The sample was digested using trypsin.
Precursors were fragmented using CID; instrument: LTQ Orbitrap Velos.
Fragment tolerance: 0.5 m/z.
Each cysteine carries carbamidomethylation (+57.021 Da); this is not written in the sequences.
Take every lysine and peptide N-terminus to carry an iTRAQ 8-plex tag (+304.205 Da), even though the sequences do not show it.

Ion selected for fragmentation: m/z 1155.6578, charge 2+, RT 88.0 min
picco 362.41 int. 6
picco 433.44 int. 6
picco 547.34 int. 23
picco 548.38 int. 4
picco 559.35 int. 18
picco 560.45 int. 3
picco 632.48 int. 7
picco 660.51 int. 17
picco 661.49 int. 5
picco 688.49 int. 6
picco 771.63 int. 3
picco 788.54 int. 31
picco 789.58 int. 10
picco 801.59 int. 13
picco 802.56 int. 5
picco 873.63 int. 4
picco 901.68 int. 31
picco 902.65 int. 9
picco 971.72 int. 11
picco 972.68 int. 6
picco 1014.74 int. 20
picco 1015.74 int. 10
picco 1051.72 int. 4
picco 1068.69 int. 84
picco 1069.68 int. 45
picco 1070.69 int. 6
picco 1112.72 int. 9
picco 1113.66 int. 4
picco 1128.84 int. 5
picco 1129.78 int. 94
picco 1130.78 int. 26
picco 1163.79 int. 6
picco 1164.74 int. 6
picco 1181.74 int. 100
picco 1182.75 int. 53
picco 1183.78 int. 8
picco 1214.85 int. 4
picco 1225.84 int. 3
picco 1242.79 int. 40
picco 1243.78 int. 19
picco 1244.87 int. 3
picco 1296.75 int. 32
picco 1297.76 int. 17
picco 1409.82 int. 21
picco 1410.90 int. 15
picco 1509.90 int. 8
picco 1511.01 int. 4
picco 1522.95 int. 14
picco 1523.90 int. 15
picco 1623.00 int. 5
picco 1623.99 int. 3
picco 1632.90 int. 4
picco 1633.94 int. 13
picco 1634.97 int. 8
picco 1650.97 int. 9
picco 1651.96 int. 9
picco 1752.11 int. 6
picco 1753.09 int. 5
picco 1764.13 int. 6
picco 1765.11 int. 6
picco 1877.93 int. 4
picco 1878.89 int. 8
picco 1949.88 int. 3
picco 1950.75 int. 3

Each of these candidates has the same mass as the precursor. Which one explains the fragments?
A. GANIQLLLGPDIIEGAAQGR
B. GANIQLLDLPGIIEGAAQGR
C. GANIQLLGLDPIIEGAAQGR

Answer B: GANIQLLDLPGIIEGAAQGR. Matched b and y ion counts: 21 for A, 25 for B and 20 for C.

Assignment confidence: 99%
Peak identities:
559.35,y6
688.49,y7 +E
801.59,y8 +I
971.72,y10 +GI
1068.69,y11 +P
1181.74,y12 +L
1296.75,y13 +D
1409.82,y14 +L
1522.95,y15 +L
1650.97,y16 +Q
1764.13,y17 +I
362.41,b1 +G
433.44,b2 +A
547.34,b3 +N
660.51,b4 +I
788.54,b5 +Q
901.68,b6 +L
1014.74,b7 +L
1129.78,b8 +D
1242.79,b9 +L
1509.90,b12 +PGI
1623.00,b13 +I
1752.11,b14 +E
1051.72,y11-17
1163.79,y12-18
1164.74,y12-17
1632.90,y16-18
1633.94,y16-17
771.63,b5-17
1112.72,b8-17
1225.84,b9-17
632.48,a4
873.63,a6
1214.85,a9
548.38,b3 isotope
560.45,y6 isotope
661.49,b4 isotope
789.58,b5 isotope
802.56,y8 isotope
902.65,b6 isotope
972.68,y10 isotope
1015.74,b7 isotope
1069.68,y11 isotope
1113.66,b8-17 isotope
1130.78,b8 isotope
1182.75,y12 isotope
1243.78,b9 isotope
1297.76,y13 isotope
1410.90,y14 isotope
1511.01,b12 isotope
1523.90,y15 isotope
1623.99,b13 isotope
1634.97,y16-17 isotope
1651.96,y16 isotope
1753.09,b14 isotope
1765.11,y17 isotope